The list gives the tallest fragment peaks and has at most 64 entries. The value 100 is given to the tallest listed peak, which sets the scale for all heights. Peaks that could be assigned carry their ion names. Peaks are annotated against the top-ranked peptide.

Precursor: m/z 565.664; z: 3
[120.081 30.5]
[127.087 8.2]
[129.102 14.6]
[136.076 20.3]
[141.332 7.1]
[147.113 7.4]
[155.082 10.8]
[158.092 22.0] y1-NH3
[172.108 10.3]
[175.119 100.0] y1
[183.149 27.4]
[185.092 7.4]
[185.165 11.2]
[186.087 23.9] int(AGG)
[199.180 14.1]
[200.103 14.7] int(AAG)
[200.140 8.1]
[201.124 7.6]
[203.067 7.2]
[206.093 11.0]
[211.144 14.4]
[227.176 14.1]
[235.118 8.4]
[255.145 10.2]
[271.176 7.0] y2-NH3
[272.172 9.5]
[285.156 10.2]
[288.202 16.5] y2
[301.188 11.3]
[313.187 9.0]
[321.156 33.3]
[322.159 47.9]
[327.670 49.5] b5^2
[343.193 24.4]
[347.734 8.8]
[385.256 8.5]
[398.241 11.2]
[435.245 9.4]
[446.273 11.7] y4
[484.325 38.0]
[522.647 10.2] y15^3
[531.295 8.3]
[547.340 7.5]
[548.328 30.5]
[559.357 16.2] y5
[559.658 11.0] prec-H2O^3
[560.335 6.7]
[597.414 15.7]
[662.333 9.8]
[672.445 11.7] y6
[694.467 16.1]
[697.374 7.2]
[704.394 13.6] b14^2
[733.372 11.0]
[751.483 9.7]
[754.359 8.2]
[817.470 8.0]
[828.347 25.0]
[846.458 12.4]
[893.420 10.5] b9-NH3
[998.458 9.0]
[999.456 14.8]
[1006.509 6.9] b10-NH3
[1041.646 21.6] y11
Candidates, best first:
  ERRPDAAGGILLSALR | strong, 90%
Modified residues: none | Molecular formula: C72H127N25O22 | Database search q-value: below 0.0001 | Residues whose order the peaks leave open: R2-D5, A6-I10, S13-A14

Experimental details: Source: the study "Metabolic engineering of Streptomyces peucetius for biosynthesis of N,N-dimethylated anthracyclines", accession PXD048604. The biological source of the sample is Streptomyces peucetius subsp. caesius. Protease used: trypsin. The spectra come from Q Exactive HF, and fragmentation was by HCD.